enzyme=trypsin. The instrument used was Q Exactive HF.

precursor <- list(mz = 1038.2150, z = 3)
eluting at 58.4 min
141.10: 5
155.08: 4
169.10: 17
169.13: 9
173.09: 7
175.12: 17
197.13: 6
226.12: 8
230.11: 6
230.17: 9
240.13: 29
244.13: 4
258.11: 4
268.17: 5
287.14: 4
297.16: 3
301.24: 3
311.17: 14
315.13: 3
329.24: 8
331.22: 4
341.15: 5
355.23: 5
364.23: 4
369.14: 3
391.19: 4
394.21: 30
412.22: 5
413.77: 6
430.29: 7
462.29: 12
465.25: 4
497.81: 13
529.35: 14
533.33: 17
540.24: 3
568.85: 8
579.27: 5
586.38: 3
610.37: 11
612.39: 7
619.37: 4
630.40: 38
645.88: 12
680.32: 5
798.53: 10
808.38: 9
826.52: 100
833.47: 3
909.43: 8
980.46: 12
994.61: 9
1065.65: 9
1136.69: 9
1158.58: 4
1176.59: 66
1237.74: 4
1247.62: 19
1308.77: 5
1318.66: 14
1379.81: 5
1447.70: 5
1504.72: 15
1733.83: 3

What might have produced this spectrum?
[TMT6plex]-VTVTPVPAAATAATQGEAAPVATGATSTSER - very high

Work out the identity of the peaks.
175.12 (y1), 391.19 (y3), 579.27 (y5), 680.32 (y6), 808.38 (y8), 909.43 (y9), 980.46 (y10), 1176.59 (y12), 1247.62 (y13), 1318.66 (y14), 1447.70 (y15), 1504.72 (y16), 1733.83 (y18), 329.24 (b1), 430.29 (b2), 529.35 (b3), 630.40 (b4), 826.52 (b6), 994.61 (b8), 1065.65 (b9), 1136.69 (b10), 1237.74 (b11), 1308.77 (b12), 1379.81 (b13), 287.14 (y2-NH3), 1158.58 (y12-H2O), 612.39 (b4-H2O), 301.24 (a1), 798.53 (a6), 141.10 (int. PA-CO), 155.08 (int. AT-H2O), 169.10 (int. PA), 169.13 (int. PV-CO), 173.09 (int. AT), 197.13 (int. PV), 226.12 (int. AAT-H2O), 230.11 (int. TQ), 240.13 (int. PAA), 244.13 (int. AAT), 258.11 (int. GEA), 268.17 (int. VPA), 311.17 (int. PAAA), 315.13 (int. QGE), 412.22 (int. PAAAT), 230.17 (whole tag)